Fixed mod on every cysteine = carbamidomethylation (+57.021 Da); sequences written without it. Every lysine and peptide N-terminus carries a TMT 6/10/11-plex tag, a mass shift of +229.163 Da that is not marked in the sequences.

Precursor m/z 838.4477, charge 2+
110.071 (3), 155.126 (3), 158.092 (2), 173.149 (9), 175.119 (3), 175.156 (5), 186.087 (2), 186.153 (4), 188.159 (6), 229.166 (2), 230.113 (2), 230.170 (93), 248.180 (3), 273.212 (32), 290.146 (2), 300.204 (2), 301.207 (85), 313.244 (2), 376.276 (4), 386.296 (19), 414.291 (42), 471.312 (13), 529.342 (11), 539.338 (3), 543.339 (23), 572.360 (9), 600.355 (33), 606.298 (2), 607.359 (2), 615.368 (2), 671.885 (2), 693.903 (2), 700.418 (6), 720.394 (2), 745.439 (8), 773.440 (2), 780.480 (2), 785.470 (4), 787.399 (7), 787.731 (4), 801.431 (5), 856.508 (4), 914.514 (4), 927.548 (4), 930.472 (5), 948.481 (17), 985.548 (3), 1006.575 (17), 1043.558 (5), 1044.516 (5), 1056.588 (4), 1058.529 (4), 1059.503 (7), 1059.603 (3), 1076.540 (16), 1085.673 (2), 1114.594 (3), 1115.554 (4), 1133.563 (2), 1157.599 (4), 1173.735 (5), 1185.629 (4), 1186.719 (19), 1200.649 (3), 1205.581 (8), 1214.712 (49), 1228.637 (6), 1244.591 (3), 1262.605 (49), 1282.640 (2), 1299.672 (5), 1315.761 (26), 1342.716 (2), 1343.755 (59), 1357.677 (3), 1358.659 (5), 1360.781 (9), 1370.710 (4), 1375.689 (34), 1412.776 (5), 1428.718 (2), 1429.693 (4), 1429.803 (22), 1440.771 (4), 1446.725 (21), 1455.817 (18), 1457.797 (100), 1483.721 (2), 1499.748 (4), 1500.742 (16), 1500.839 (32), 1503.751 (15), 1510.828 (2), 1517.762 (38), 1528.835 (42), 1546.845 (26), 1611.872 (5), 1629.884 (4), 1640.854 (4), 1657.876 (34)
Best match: AIGEQKEENAE (secure)
Precursor mass error: -1.3 ppm
Backbone bonds with an ion: 10 of 10
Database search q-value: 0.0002
Protein match: Large ribosomal subunit protein uL10 (rplJ, P66048)
Location: 156-166
Organism: Staphylococcus aureus
Precursor neutral mass: 1674.881 Da
Labelled peaks:
* 948.481 = y6
* 1076.540 = y7 +Q
* 1205.581 = y8 +E
* 1262.605 = y9 +G
* 1375.689 = y10 +I
* 301.207 = b1 +A
* 414.291 = b2 +I
* 471.312 = b3 +G
* 600.355 = b4 +E
* 1085.673 = b6 +QK
* 543.339 = b6++
* 1214.712 = b7 +E
* 1343.755 = b8 +E
* 1457.797 = b9 +N
* 1528.835 = b10 +A
* 930.472 = y6-H2O
* 1058.529 = y7-H2O
* 1244.591 = y9-H2O
* 1357.677 = y10-H2O
* 1358.659 = y10-NH3
* 1440.771 = b9-NH3
* 720.394 = b9-H2O++
* 1510.828 = b10-H2O
* 273.212 = a1
* 386.296 = a2
* 572.360 = a4
* 1186.719 = a7
* 1315.761 = a8
* 1429.803 = a9
* 1500.839 = a10
* 158.092 = NA-CO internal
* 186.087 = NA internal
* 615.368 = EQK internal
* 230.170 = intact tag

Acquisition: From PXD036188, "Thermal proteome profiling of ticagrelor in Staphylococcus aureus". organism=Staphylococcus aureus. Experimental condition: tmt mix: ticagrelor doses and temperatures (2D thermal proteome profiling). The proteins were cleaved with trypsin. The instrument used was Q Exactive.